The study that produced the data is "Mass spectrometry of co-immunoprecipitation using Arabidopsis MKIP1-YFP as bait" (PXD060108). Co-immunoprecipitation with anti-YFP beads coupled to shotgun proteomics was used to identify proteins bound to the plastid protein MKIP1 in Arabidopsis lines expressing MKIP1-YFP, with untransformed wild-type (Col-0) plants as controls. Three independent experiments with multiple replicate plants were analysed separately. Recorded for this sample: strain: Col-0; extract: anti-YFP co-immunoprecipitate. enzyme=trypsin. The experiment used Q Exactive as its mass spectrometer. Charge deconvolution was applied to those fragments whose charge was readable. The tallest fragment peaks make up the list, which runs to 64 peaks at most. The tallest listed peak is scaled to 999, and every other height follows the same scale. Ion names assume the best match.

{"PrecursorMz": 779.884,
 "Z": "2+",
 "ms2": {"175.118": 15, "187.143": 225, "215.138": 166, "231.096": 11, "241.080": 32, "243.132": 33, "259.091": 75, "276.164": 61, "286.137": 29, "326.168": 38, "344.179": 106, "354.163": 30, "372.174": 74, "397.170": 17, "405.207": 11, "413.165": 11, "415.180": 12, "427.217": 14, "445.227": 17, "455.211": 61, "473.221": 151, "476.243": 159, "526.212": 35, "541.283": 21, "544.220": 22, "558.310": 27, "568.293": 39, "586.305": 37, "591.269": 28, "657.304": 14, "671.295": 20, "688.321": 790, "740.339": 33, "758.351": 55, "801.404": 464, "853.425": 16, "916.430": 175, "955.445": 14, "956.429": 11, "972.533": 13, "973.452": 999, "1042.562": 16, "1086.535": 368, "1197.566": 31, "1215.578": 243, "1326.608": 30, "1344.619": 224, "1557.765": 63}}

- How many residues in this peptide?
  Residues: 14.

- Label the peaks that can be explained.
  y1 at 175.118, a2 at 187.143, b2 at 215.138, int. ET at 231.096, int. EE-H2O at 241.080, int. LE at 243.132, int. EE at 259.091, y2 at 276.164, int. LGD at 286.137, b3-H2O at 326.168, b3 at 344.179, int. LEE-H2O at 354.163, int. LEE at 372.174, y3 at 405.207, int. PDAE at 413.165, int. ELGD at 415.180, a4 at 445.227, b4-H2O at 455.211, b4 at 473.221, y4 at 476.243, a5 at 558.310, b5-H2O at 568.293, b5 at 586.305, y5 at 591.269, y6-NH3 at 671.295, y6 at 688.321, b7-H2O at 740.339, b7 at 758.351, y7 at 801.404, b8-H2O at 853.425, y8 at 916.430, y9-H2O at 955.445, y9-NH3 at 956.429, y9 at 973.452, y10 at 1086.535, y11-H2O at 1197.566, y11 at 1215.578, y12-H2O at 1326.608, y12 at 1344.619

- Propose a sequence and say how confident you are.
  1) TLEELGDIPDAETR: 99%

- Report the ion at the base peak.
  The peak at m/z 973.452 comes from y9, that is, the last 9 residues (GDIPDAETR), charge 1+.

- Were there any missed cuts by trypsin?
  None were missed.